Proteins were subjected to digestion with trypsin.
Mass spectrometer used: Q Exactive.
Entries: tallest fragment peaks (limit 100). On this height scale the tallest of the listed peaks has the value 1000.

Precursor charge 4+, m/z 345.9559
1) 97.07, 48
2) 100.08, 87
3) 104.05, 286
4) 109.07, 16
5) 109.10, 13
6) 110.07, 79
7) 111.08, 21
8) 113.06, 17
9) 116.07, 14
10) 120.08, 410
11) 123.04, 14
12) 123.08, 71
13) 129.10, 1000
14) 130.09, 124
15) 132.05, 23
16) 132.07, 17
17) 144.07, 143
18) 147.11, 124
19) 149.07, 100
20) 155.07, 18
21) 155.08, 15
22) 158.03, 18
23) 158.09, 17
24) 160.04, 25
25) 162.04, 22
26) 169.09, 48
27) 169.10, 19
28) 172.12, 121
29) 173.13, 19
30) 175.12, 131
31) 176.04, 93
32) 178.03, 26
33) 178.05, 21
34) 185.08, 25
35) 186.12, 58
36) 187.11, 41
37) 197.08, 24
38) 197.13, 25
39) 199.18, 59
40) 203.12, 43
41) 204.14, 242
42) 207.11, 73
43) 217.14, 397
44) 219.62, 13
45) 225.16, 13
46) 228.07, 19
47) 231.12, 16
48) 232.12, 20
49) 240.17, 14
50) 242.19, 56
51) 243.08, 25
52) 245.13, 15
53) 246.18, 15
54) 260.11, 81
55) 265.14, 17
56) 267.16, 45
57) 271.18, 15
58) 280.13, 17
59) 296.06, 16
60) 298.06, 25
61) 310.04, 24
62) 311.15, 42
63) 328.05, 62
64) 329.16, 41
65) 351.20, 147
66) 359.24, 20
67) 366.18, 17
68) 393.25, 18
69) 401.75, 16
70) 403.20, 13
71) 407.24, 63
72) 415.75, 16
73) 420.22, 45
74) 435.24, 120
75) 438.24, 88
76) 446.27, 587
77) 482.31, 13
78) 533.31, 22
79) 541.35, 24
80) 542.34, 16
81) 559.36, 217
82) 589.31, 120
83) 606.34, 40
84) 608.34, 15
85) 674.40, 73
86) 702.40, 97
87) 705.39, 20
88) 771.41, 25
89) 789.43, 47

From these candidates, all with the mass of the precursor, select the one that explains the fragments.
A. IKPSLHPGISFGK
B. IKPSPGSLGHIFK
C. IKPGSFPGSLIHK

A

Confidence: 99%
Labelled peaks: 110.07 = Imm-H; 120.08 = Imm-F; 129.10 = y1-H2O; 130.09 = y1-NH3; 147.11 = y1; 186.12 = y2-H2O; 187.11 = y2-NH3; 204.14 = y2; 219.62 = y4²⁺; 225.16 = b2-NH3; 242.19 = b2; 267.16 = y5-H2O²⁺; 351.20 = y3; 407.24 = b8-NH3²⁺; 415.75 = b8²⁺; 420.22 = y4-H2O; 435.24 = int. PSLH; 438.24 = y4; 533.31 = y5-H2O; 589.31 = int. PSLHPG; 608.34 = y6; 705.39 = y7